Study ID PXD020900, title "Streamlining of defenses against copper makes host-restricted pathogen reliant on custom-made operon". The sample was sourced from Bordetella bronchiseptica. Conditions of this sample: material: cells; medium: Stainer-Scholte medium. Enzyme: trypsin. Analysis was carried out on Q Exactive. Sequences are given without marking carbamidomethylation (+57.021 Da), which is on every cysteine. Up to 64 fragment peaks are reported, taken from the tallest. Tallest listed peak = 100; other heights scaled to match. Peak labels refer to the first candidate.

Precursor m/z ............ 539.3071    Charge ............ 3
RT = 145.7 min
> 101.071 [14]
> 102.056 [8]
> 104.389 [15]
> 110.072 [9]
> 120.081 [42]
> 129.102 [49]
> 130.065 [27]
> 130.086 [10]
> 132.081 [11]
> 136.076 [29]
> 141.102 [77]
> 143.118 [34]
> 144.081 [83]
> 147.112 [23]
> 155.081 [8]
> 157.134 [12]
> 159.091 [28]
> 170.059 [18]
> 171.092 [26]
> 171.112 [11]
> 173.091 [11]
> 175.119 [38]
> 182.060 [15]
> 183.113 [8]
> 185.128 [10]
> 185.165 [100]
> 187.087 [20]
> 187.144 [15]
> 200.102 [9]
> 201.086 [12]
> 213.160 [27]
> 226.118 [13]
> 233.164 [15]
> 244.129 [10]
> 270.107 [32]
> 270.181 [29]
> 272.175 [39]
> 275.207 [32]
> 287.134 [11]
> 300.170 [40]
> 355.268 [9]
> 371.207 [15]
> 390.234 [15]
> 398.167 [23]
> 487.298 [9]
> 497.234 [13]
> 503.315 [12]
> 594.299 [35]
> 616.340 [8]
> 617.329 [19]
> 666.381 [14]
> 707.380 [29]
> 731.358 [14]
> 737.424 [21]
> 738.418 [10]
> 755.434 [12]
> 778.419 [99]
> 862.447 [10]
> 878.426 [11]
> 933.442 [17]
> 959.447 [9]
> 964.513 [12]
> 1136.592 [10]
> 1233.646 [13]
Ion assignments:
- 147.112: y1 +K
- 275.207: y2 +K
- 390.234: y3 +D
- 503.315: y4 +L
- 666.381: y5 +Y
- 737.424: y6 +A
- 1136.592: y10
- 1233.646: y11 +P
- 617.329: y11++
- 213.160: b2 +IV
- 270.181: b3 +G
- 129.102: y1-H2O
- 130.086: y1-NH3
- 185.165: a2
- 270.107: internal PGD
- 398.167: internal PGDQ
- 497.234: internal PGDQV
- 101.071: imm. Q
- 136.076: imm. Y
Ranked matches: {"IVGLPGDQVAYLDKK": "99%"}
Modifications: none | Molecular formula: C74H122N18O22 | Precursor mass error: +0.8 ppm | Matched intensity: 33% | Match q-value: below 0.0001 | Protein match: Signal peptidase I (lepB, A0ABR4RK86) | Protein positions: 158-172 | Taxon: Bordetella bronchiseptica | Measured neutral mass: 1614.899 Da | Order not shown by the fragments: I1-V2, G6-V9
Probable second peptide in the scan: LWALGYAQR/2 at m/z 539.30, with y1 175.119, b2 300.170, b3 371.207, y5 594.299, y6 707.380, y7 778.419